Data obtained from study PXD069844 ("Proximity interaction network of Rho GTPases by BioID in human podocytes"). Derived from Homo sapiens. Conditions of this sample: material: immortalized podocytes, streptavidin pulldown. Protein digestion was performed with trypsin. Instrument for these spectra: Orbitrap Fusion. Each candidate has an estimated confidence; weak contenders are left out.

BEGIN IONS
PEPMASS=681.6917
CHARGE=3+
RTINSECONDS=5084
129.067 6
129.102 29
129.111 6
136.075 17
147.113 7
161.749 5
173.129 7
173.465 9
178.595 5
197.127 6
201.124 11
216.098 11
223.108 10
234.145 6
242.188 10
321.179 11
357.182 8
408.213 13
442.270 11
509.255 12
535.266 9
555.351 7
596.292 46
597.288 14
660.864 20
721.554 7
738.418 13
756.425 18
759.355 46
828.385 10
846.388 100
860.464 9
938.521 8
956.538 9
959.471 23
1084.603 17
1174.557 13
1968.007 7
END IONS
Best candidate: LKEALNSLSQLSYSTSSSK
Confidence: very strong, 99%
PTMs: none | Theoretical neutral mass: 2042.0532 Da | Mass error: +0.1 ppm | Matched intensity: 80% | Cleavages seen: 15 of 18 | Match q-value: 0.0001 | Protein: Ankycorbin (RAI14, Q9P0K7) | Neutral mass: 2042.053 Da | Order not fixed by the main ion series: L1-K2, E3-A4, N6-S7
Peaks accounted for: {"129.102": "y1-H2O", "136.075": "imm(Y)", "147.113": "y1", "173.129": "int. SL-CO", "201.124": "int. SL", "216.098": "int. SQ", "234.145": "y2", "242.188": "b2", "321.179": "y3", "408.213": "y4", "442.270": "b4", "509.255": "y5", "535.266": "y10-H2O^2", "555.351": "b5", "596.292": "y6", "738.418": "b7-H2O", "756.425": "b7", "759.355": "y7", "828.385": "y8-H2O", "846.388": "y8", "938.521": "b9-H2O", "956.538": "b9", "959.471": "y9", "1084.603": "b10", "1174.557": "y11"}